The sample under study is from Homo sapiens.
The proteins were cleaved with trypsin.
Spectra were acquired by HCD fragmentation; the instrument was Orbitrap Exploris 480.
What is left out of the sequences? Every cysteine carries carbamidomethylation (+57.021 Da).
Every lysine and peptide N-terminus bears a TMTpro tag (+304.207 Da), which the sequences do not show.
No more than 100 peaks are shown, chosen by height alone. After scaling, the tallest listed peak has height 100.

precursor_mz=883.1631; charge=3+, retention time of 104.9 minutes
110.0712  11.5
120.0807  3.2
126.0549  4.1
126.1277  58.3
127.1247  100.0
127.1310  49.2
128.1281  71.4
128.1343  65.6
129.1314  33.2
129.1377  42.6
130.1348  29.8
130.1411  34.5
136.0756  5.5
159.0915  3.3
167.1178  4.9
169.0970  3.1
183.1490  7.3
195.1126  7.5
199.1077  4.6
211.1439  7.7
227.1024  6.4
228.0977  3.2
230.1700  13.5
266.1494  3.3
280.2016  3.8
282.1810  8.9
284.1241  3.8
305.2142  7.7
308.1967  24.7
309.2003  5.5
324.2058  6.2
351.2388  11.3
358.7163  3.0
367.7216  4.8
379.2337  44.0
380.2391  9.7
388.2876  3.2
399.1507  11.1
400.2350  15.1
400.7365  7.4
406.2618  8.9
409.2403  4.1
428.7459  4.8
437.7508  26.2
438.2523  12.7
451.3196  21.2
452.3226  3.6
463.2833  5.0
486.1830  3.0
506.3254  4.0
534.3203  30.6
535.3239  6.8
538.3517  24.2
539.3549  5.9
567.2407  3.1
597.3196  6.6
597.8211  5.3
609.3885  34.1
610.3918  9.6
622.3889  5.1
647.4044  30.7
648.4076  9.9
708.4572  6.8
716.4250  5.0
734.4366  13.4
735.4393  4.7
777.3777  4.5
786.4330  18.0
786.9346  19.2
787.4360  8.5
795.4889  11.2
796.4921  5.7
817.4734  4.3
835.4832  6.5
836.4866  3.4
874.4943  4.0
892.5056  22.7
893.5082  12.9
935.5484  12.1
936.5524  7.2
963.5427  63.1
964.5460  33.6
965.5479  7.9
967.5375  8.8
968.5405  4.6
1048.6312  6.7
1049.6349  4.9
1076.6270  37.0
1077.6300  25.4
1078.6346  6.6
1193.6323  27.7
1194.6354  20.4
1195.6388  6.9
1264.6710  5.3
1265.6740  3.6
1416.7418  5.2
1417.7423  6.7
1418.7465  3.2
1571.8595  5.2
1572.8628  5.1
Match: TGALSTGALPPLAPEGDSVASK (secure)
Modified residues: only the fixed ones
Organism: Homo sapiens
Neutral mass: 2646.467 Da
Residues the ladder does not order: P10-L12, P14-E15, G16-D17
Interpreted peaks: 126.13 -> tag reporter; 127.12 -> tag reporter; 127.13 -> tag reporter; 128.13 -> tag reporter; 128.13 -> tag reporter; 129.13 -> tag reporter; 129.14 -> tag reporter; 130.13 -> tag reporter; 130.14 -> tag reporter; 167.12 -> int. PP-CO; 169.10 -> int. AP; 183.15 -> int. LP-CO; 195.11 -> int. PP; 199.11 -> int. PE-CO; 211.14 -> int. LP; 227.10 -> int. PE; 282.18 -> int. ALP; 284.12 -> int. PEG; 305.21 -> whole tag; 308.20 -> int. LPP; 309.20 -> int. LPP M+1; 379.23 -> int. ALPP; 380.24 -> int. ALPP M+1; 399.15 -> int. PEGD; 406.26 -> b1; 451.32 -> y1; 452.32 -> y1 M+1; 463.28 -> b2; 486.18 -> int. PEGDS; 506.33 -> a3; 534.32 -> b3; 535.32 -> b3 M+1; 538.35 -> y2; 539.35 -> y2 M+1; 597.32 -> y9^2; 597.82 -> y9^2 M+1; 609.39 -> y3; 610.39 -> y3 M+1; 647.40 -> b4; 648.41 -> b4 M+1; 708.46 -> y4; 716.43 -> b5-H2O; 734.44 -> b5; 735.44 -> b5 M+1; 786.43 -> y13^2; 786.93 -> y13^2 M+1; 787.44 -> y13^2 M+2; 795.49 -> y5; 796.49 -> y5 M+1; 817.47 -> b6-H2O; 835.48 -> b6; 836.49 -> b6 M+1; 874.49 -> b7-H2O; 892.51 -> b7; 893.51 -> b7 M+1; 935.55 -> a8; 936.55 -> a8 M+1; 963.54 -> b8; 964.55 -> b8 M+1; 965.55 -> b8 M+2; 967.54 -> y7; 968.54 -> y7 M+1; 1048.63 -> a9; 1049.63 -> a9 M+1; 1076.63 -> b9; 1077.63 -> b9 M+1; 1078.63 -> b9 M+2; 1193.63 -> y9; 1194.64 -> y9 M+1; 1195.64 -> y9 M+2; 1264.67 -> y10; 1265.67 -> y10 M+1; 1571.86 -> y13; 1572.86 -> y13 M+1